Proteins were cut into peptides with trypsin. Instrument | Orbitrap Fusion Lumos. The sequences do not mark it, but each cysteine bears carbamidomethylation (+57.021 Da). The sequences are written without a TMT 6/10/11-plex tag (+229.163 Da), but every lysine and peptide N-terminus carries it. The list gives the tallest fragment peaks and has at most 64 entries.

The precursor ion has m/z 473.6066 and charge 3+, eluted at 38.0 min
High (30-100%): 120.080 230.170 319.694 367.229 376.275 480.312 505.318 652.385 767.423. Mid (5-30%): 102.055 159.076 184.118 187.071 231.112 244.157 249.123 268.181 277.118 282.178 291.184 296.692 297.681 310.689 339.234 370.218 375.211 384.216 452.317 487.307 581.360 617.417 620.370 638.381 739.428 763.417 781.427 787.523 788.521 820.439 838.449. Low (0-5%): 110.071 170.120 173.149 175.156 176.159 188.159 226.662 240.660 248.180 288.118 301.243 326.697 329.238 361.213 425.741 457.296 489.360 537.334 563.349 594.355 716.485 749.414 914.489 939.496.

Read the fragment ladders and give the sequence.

Neutral precursor mass: 1417.798 Da, from m/z 473.6066 at charge 3+.

y ladder, starting at 19.018 for water plus a proton, read from the C-terminus:
y1 376.275: +357.257 = K(+229.16)
y2 505.318: +129.043 = E
y3 652.385: +147.067 = F
y4 781.427: +129.042 = E
y5 838.449: +57.022 = G
y6 939.496: +101.047 = T
Intact peptide (MH+) less the final y ion: 479.31 = a gap consistent with H + L/I, after taking off the terminal +229.16

b series, read from the N-terminus, starting from a proton (1.007):
b1 367.229: +366.222 = H with the terminal +229.16
b2 480.312: +113.083 = L/I
b3 581.360: +101.048 = T
b4 638.381: +57.021 = G
b5 767.423: +129.042 = E
b6 914.489: +147.066 = F
Mass difference, last b ion to MH+ minus H2O: 486.31 = a gap consistent with E + K(+229.16)

The assignment is HLTGEFEK, and calculation gives its mass as 1417.797 Da. Note that the steps do not separate L from I.

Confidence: near certain, 99%
Ions assigned:
376.28: y1
505.32: y2
652.39: y3
326.70: y3(2+)
781.43: y4
838.45: y5
939.50: y6
367.23: b1
184.12: b1(2+)
480.31: b2
240.66: b2(2+)
581.36: b3
291.18: b3(2+)
638.38: b4
319.69: b4(2+)
767.42: b5
384.22: b5(2+)
914.49: b6
487.31: y2-H2O
244.16: y2-H2O(2+)
763.42: y4-H2O
820.44: y5-H2O
563.35: b3-H2O
282.18: b3-H2O(2+)
620.37: b4-H2O
310.69: b4-H2O(2+)
749.41: b5-H2O
375.21: b5-H2O(2+)
339.23: a1
452.32: a2
739.43: a5
159.08: internal TG
187.07: internal GE
249.12: internal EF-CO
277.12: internal EF
288.12: internal TGE
102.06: imm(E)
110.07: imm(H)
120.08: imm(F)
230.17: cleaved tag